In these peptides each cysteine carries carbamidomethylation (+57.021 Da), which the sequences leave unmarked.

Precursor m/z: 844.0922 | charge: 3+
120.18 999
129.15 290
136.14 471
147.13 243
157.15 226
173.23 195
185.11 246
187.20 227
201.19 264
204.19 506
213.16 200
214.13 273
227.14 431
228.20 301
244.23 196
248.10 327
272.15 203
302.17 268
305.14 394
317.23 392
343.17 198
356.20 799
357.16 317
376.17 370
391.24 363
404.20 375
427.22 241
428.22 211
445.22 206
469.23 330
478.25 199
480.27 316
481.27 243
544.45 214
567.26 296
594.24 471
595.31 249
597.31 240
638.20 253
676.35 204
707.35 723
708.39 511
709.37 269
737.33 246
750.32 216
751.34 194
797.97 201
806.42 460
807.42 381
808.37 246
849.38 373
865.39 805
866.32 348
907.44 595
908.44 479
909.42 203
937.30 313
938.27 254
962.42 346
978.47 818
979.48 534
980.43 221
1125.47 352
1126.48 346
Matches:
* SCGVSFLDAPEEIFATVLNYLGK (firm)
Modified residues: only the fixed ones | Chemical formula: C115H176N26O36S | Mass error: +3.4 ppm | Bonds covered: 15 of 22 | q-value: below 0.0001 | Residues whose order the peaks leave open: S1-C2, S5-F6, L7-A9, P10-I13
Annotation: 120.18 immonium F, 978.47 y9, 707.35 y6, 907.44 y8, 979.48 y9 iso1, 204.19 y2, 594.24 y5, 136.14 immonium Y, 806.42 y7, 305.14 b3, 317.23 y3, 404.20 b4, 1125.47 y10, 248.10 b2, 480.27 y4, 937.30 b9, 638.20 b6, 147.13 y1

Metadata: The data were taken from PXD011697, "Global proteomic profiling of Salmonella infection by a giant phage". The sample was sourced from Salmonella phage SPN3US. Sample details: material: cells; medium: M9CA medium with glucose. The proteins underwent trypsin digestion. Analysis was carried out on Orbitrap Fusion Lumos. Low-resolution MS/MS; allow 0.5 m/z on fragment masses.